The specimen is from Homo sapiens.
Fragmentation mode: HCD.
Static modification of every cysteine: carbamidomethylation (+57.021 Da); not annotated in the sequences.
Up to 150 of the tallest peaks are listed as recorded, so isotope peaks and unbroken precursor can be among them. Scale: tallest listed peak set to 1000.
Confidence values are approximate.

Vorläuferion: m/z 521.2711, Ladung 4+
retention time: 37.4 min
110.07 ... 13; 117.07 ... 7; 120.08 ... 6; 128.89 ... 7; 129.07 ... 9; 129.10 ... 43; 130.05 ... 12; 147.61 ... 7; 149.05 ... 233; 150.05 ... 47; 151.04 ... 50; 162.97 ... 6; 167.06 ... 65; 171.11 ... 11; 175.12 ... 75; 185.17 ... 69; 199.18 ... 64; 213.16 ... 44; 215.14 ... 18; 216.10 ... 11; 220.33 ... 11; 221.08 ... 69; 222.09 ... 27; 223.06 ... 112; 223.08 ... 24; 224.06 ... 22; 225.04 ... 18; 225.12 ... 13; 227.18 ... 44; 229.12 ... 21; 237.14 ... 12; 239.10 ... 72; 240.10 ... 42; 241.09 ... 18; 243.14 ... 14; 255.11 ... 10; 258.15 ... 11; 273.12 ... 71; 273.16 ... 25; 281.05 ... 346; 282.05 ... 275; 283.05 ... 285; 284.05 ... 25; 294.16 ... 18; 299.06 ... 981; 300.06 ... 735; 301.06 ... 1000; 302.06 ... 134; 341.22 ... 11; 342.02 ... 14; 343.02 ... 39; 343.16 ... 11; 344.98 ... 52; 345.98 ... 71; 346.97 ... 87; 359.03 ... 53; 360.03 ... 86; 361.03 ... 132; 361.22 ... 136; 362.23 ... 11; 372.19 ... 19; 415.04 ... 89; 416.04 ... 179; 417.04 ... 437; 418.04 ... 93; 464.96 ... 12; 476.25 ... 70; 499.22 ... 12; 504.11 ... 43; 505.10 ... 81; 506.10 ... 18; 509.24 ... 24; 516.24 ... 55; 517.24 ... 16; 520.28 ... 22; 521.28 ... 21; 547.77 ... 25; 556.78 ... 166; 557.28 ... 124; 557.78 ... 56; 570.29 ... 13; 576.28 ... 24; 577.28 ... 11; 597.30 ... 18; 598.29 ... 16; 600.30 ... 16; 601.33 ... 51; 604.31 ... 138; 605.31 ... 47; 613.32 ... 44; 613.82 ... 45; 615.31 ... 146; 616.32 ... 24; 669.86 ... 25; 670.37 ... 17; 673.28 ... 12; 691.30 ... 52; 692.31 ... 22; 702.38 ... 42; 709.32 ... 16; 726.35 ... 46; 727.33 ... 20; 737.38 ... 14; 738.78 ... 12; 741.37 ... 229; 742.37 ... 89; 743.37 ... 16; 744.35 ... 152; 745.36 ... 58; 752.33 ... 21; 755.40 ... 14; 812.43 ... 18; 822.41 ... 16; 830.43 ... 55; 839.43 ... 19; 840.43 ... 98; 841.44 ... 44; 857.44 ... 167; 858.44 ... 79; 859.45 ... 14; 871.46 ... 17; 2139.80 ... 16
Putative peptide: GSKENVELLGSQVHQDSVR (0.99)
Modifications: none
Explained intensity: 26%
Cleavages seen: 12 of 18
From protein: Transmembrane protein 44 (TMEM44, Q2T9K0)
Residues: 449-467
Precursor neutral mass: 2081.055 Da
Residues whose order the peaks leave open: G1-K3, E4-N5, G10-Q12, S17-V18
Peak identities: imm. H (110.07), a2 (117.07), y1 (175.12), internal GSQ-18 (255.11), internal LGS (258.15), internal GSQ (273.12), b3 (273.16), internal ENV (343.16), y3 (361.22), y3 iso1 (362.23), internal KEN (372.19), y4 (476.25), b5-17 (499.22), b5 (516.24), b5 iso1 (517.24), y10-18^2 (547.77), y10^2 (556.78), y10^2 iso1 (557.28), y10^2 iso2 (557.78), b6-18 (597.30), b6-17 (598.29), y5 (604.31), y5 iso1 (605.31), y11^2 (613.32), y11^2 iso1 (613.82), b6 (615.31), b6 iso1 (616.32), y12^2 (669.86), y12^2 iso1 (670.37), b7-18 (726.35), b7-17 (727.33), y6 (741.37), y6 iso1 (742.37), y6 iso2 (743.37), b7 (744.35), b7 iso1 (745.36), b8-18 (839.43), y7 (840.43), y7 iso1 (841.44), b8 (857.44), b8 iso1 (858.44), b8 iso2 (859.45)